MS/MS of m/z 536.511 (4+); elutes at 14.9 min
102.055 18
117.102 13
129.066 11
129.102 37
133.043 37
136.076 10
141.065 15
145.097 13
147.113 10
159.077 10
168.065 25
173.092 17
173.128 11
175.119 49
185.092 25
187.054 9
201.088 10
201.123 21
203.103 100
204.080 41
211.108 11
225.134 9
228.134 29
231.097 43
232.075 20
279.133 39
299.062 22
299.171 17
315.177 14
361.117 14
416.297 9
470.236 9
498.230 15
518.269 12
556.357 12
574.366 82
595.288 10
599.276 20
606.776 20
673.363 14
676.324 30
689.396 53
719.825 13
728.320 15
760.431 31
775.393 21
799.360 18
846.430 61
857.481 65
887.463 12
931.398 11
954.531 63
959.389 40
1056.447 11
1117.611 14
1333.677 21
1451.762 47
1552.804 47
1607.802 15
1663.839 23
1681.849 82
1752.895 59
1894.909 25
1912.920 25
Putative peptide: TEC[+57.0215]AETPRDEPPADGTLKR
Assignment confidence: high, 90%
PTMs: carbamidomethylation on C3; Formula: C87H143N27O34S; Matched intensity: 61%; Protein: Serine/threonine-protein phosphatase 5 (Ppp5c, Q60676); Species: Mus musculus; Observed mass: 2142.015 Da; Residues the ladder does not order: T1-E2, P7-E10, G15-T16, L17-K18
Fragment annotation:
m/z 203.103: a2
m/z 574.366: y5
m/z 1681.849: y15
m/z 857.481: y8
m/z 954.531: y9
m/z 1752.895: y16
m/z 689.396: y6
m/z 175.119: y1
m/z 1552.804: y14
m/z 1451.762: y13
m/z 231.097: b2
m/z 204.080: int. C[+57.0215]A-CO
m/z 133.043: imm C(cam)
m/z 760.431: y7
m/z 1912.920: y17
m/z 1894.909: y17-H2O
m/z 1663.839: y15-H2O
m/z 232.075: int. C[+57.0215]A
m/z 102.055: imm E
m/z 173.092: int. AE-CO
m/z 141.065: int. GT-H2O
m/z 498.230: int. PRDE
m/z 361.117: int. EC[+57.0215]A
m/z 518.269: y14³⁺
m/z 556.357: y5-H2O
m/z 201.088: int. AE
m/z 159.077: int. GT
m/z 416.297: y3
m/z 470.236: int. TPRD
Probable second peptide in the scan: VQAVGTDEVR [z=2] - b2 228.134, b3 299.171, y6 676.324, y7 775.393, y8 846.430

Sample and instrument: The sample was taken from Mus musculus. Protein cleavage by trypsin. Spectra from Q Exactive HF.